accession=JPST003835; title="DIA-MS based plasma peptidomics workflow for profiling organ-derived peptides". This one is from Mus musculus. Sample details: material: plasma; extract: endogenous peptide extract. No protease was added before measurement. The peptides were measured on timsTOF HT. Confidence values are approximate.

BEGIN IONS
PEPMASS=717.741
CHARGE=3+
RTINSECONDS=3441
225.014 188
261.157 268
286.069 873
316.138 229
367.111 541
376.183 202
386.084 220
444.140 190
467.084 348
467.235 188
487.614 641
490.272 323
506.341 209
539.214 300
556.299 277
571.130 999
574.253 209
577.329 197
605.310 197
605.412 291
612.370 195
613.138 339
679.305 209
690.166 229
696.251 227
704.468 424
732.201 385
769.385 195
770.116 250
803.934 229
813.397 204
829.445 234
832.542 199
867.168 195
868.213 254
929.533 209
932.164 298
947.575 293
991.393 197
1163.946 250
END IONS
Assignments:
y4: 506.341
y5: 605.412
y6: 704.468
y7: 832.542
b2: 261.157
b3: 376.183
b8: 929.533
Best match: LFDLLDVLEFNQVVIFVK
Probability: 0.90
Modified residues: none
Elemental formula: C105H163N21O27
Explained intensity: 15%
Backbone bonds with an ion: 7 of 17
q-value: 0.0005
Measured neutral mass: 2150.201 Da